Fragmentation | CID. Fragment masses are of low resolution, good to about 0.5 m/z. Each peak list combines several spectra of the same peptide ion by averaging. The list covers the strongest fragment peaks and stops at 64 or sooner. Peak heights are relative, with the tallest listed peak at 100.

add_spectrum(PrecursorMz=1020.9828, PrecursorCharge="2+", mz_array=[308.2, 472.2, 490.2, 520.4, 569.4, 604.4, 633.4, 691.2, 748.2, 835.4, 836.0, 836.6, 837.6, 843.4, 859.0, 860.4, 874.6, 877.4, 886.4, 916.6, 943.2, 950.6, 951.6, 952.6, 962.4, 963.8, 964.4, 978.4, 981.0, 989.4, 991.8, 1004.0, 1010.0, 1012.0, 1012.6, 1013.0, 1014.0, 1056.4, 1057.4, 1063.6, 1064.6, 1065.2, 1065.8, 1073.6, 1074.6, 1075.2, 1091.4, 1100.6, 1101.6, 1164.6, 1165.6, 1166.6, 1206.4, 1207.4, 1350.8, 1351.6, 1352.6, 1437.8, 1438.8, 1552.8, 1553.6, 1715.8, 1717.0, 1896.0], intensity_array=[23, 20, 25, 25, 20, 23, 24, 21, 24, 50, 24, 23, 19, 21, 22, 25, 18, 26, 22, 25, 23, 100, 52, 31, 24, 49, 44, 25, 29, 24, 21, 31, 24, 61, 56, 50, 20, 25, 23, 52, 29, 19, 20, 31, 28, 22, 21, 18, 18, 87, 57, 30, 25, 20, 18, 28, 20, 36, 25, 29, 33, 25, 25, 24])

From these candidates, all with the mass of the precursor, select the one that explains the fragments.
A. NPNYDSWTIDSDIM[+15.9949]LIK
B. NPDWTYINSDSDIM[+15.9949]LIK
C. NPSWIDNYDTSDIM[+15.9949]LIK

The answer is A.

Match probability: 99%
What each peak is: 308.2 -> b3-H2O; 472.2 -> b4-NH3; 520.4 -> y4; 604.4 -> b5; 633.4 -> y5; 691.2 -> b6; 835.4 -> y7; 860.4 -> b7-NH3; 877.4 -> b7; 950.6 -> y8; 951.6 -> y8 iso1; 963.8 -> y16²⁺; 978.4 -> b8; 1012.0 -> p-H2O²⁺; 1063.6 -> y9; 1064.6 -> y9 iso1; 1091.4 -> b9; 1164.6 -> y10; 1165.6 -> y10 iso1; 1206.4 -> b10; 1207.4 -> b10 iso1; 1350.8 -> y11; 1437.8 -> y12; 1438.8 -> y12 iso1; 1552.8 -> y13; 1715.8 -> y14; 1717.0 -> y14 iso1